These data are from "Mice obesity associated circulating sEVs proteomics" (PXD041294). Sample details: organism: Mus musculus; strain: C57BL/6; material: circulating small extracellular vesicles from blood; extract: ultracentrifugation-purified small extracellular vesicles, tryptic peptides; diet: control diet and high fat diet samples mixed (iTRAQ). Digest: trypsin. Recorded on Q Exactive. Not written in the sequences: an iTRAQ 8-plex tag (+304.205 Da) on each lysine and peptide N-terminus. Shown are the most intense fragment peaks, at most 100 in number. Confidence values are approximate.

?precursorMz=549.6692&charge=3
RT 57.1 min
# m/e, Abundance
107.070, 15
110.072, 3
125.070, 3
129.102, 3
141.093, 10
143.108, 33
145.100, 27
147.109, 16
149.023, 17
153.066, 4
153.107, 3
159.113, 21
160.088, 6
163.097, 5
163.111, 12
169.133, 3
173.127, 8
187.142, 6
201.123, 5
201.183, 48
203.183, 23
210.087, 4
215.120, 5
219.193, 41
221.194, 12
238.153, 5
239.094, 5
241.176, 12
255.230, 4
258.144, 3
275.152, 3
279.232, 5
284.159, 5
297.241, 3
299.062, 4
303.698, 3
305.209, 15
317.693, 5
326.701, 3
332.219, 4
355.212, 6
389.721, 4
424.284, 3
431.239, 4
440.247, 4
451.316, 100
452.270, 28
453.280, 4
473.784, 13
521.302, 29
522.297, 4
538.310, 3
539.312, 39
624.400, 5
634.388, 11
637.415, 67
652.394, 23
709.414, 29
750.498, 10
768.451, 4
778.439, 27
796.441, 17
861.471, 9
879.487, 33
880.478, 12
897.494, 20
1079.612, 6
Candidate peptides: {"FSLGSTISVK": 0.99}
Modifications: only the fixed ones | Calculated monoisotopic mass: 1645.9864 Da | Matched intensity: 49% | Cleavages seen: 7 of 9 | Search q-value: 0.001 | Measured neutral mass: 1645.986 Da | Residues the ladder does not order: F1-S2, S8-V9
Matched peaks:
* 451.316 = y1
* 637.415 = y3
* 750.498 = y4
* 539.312 = b2
* 652.394 = b3
* 709.414 = b4
* 796.441 = b5
* 897.494 = b6
* 521.302 = b2-H2O
* 634.388 = b3-H2O
* 778.439 = b5-H2O
* 879.487 = b6-H2O
* 424.284 = a1
* 624.400 = a3
* 768.451 = a5
* 173.127 = internal-SL-CO
* 201.123 = internal-SL
* 258.144 = internal-SLG
* 305.209 = intact tag